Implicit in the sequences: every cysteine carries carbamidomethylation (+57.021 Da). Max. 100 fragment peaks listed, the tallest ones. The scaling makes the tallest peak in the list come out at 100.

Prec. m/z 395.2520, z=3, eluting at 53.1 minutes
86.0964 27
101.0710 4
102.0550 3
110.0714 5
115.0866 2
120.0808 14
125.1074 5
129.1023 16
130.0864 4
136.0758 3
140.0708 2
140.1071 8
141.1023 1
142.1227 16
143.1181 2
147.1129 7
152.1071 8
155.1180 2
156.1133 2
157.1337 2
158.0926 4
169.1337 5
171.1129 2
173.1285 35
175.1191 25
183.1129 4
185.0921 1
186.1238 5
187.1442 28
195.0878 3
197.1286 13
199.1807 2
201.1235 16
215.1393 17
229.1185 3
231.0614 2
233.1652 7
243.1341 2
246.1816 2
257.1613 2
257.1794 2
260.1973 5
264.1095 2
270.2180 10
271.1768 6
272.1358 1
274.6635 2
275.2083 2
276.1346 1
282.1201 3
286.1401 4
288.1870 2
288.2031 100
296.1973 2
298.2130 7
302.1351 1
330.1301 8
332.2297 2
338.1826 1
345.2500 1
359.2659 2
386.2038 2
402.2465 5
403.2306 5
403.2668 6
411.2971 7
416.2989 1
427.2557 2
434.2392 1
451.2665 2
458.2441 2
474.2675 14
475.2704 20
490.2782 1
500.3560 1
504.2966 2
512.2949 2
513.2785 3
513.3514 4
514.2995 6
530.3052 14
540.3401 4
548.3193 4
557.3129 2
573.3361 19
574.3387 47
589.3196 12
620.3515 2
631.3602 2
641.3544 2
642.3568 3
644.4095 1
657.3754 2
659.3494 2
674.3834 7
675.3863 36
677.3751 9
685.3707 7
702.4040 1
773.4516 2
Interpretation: K[Propionyl]LIELQAGKK - 40%; or none of these - 60%
Matched peaks: 147.1129 y1, 275.2083 y2, 332.2297 y3, 403.2668 y4, 644.4095 y6, 773.4516 y7, 298.2130 b2, 411.2971 b3, 540.3401 b4, 129.1023 y1-H2O, 130.0864 y1-NH3, 514.2995 y5-NH3, 157.1337 a1, 270.2180 a2, 86.0964 immonium L/I, 101.0710 immonium Q, 102.0550 immonium E

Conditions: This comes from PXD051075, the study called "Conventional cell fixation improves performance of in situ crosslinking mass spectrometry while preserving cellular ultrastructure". Species listed for the study: Escherichia coli and Homo sapiens. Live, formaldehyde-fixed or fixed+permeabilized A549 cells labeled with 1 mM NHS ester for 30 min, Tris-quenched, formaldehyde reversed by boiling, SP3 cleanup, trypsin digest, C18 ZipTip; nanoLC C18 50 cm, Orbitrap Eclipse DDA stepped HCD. The proteins were cleaved with trypsin. The peptide ions were fragmented by HCD; the mass spectrometer was Orbitrap Eclipse.